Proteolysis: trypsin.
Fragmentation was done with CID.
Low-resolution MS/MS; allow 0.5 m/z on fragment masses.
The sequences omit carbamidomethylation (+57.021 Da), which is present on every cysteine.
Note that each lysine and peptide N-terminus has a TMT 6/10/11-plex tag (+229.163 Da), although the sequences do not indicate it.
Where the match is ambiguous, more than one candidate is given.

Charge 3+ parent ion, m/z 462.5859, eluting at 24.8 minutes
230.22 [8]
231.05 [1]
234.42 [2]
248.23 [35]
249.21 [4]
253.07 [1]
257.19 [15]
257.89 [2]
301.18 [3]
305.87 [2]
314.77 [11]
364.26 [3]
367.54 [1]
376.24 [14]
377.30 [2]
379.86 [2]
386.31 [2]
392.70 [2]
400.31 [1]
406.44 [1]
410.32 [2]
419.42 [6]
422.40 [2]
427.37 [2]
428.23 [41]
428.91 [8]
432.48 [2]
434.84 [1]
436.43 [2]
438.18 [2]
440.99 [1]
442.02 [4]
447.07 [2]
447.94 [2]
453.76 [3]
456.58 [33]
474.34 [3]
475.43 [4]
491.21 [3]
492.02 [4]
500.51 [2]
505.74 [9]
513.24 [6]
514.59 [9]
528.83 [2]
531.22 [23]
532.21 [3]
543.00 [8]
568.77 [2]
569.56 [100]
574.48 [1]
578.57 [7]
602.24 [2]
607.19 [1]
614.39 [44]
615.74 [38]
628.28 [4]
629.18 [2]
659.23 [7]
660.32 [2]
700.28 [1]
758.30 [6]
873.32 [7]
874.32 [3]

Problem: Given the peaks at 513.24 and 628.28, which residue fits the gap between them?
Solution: With a residue mass of 115.03, aspartate (D) matches the gap of 115.04.

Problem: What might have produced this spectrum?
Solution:
1. EGDAGVDHK, secure, 99%

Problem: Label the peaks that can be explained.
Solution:
y2++ 257.19
y3++ 314.77
y4++ 364.26
y1 376.24
y1 isotope 377.30
y6++ 428.23
precursor-H2O+++ 456.58
b8++ 505.74
y2 513.24
y8++ 514.59
b3 531.22
b3 isotope 532.21
y3 628.28
y3 isotope 629.18
b5 659.23
b5 isotope 660.32
b6 758.30
b7 873.32
b7 isotope 874.32

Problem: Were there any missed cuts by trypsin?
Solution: None present.

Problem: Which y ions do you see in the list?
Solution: y1, y2, y3, y4, y6 and y8.

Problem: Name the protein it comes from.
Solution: MKIAA4127 protein (Bltp3a, Q570Z6), residues 869 to 877.